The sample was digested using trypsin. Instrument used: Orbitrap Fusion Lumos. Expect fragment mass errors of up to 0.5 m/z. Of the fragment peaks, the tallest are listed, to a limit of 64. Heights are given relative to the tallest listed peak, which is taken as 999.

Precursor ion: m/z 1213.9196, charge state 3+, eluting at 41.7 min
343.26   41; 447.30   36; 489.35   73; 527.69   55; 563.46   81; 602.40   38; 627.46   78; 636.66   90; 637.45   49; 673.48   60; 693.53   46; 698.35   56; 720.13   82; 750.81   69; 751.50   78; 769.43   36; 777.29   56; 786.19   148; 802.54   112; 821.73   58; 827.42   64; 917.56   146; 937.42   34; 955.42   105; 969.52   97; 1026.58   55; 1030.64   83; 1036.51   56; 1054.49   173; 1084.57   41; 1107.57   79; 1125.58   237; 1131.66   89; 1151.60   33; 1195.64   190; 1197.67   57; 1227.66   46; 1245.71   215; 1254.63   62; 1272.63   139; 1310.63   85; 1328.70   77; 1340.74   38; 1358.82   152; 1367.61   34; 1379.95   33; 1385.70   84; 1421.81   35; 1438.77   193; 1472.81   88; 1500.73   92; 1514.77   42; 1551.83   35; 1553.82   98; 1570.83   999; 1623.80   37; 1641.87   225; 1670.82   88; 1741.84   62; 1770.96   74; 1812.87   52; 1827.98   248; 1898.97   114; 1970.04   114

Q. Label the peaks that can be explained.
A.
mz,ion
489.35,y4
602.40,y5 +L
673.48,y6 +A
802.54,y7 +E
917.56,y8 +D
1030.64,y9 +I
1131.66,y10 +T
1245.71,y11 +N
1358.82,y12 +I
1570.83,y14 +PD
1641.87,y15 +A
821.73,y15++
1770.96,y16 +E
1827.98,y17 +G
1898.97,y18 +A
1970.04,y19 +A
627.46,b6
698.35,b7 +A
827.42,b8 +E
955.42,b9 +Q
1054.49,b10 +V
1125.58,b11 +A
563.46,b11++
1272.63,b12 +F
636.66,b12++
1385.70,b13 +L
693.53,b13++
1500.73,b14 +D
750.81,b14++
1670.82,b16 +AV
1741.84,b17 +A
1812.87,b18 +A
1227.66,y11-H2O
1340.74,y12-H2O
1623.80,y15-H2O
937.42,b9-H2O
1036.51,b10-H2O
1107.57,b11-H2O
1254.63,b12-H2O
1367.61,b13-H2O
1472.81,a14
786.19,y14++ or b15++
1553.82,y14-NH3 or b15-H2O

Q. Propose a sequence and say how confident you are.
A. ESDSHAAEQVAFLDAVAAGEAPDINTIDEALSVQR
ID confidence: 99%

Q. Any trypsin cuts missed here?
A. Count: 0.

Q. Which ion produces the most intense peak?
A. At m/z 1570.83: y14, corresponding to the last 14 residues (PDINTIDEALSVQR), charge 1+.

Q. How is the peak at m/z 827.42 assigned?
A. Ion b8 is the peak at m/z 827.42: the first 8 residues (ESDSHAAE), charge 1+.

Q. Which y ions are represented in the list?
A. y4, y5, y6, y7, y8, y9, y10, y11, y12, y14, y15, y16, y17, y18 and y19.